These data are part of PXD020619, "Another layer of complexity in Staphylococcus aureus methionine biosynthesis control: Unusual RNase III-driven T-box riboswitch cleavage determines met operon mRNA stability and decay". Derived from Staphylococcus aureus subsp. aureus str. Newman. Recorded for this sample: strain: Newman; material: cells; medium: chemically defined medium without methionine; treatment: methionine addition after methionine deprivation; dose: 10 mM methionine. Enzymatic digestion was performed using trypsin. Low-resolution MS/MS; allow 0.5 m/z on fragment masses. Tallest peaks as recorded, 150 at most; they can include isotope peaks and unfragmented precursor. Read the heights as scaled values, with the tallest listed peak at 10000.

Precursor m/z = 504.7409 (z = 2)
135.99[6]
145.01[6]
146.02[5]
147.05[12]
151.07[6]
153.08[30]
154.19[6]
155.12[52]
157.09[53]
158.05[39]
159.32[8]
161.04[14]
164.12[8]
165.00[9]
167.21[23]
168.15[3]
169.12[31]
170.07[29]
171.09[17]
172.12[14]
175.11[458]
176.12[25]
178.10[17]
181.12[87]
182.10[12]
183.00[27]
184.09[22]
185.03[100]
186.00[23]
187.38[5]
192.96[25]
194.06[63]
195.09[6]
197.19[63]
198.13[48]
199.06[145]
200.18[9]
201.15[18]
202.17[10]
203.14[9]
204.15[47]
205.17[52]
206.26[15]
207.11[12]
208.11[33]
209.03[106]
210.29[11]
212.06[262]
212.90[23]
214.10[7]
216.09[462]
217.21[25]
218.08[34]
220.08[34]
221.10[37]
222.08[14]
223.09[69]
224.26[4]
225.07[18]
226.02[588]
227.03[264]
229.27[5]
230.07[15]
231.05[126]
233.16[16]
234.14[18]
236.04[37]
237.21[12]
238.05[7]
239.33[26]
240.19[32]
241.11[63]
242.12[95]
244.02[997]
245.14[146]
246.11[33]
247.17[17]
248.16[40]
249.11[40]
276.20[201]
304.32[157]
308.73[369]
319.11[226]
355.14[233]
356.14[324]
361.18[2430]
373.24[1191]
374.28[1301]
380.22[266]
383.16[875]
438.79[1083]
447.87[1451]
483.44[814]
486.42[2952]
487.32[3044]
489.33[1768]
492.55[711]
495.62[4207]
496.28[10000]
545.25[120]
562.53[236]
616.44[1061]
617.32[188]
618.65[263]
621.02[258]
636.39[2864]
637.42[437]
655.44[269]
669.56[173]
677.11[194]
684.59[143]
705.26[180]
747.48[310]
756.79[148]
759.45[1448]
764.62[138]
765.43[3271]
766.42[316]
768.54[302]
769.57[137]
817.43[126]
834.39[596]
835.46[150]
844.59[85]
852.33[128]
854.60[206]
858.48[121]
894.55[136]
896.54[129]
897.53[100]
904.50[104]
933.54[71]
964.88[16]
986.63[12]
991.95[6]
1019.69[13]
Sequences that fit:
- NEEFKGER (high)
Molecular formula: C42H65N13O16
Theoretical neutral mass: 1007.4672 Da
Mass error: +0.0 ppm
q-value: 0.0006
Taxon: Staphylococcus aureus
Neutral mass: 1007.467 Da
Residues whose order the peaks leave open: G6-E7
Matched peaks:
175.11 → y(1)
216.09 → a(2)
226.02 → b(2)-H2O
244.02 → b(2)
355.14 → b(3)-H2O
356.14 → b(3)-NH3
361.18 → y(3)
373.24 → b(3)
374.28 → y(6)-H2O²⁺
383.16 → y(6)²⁺
438.79 → y(7)-H2O²⁺
447.87 → y(7)²⁺
489.33 → y(4)
495.62 → precursor-H2O²⁺
636.39 → y(5)
637.42 → y(5) isotope
747.48 → y(6)-H2O
765.43 → y(6)
766.42 → y(6) isotope
834.39 → b(7)
835.46 → b(7) isotope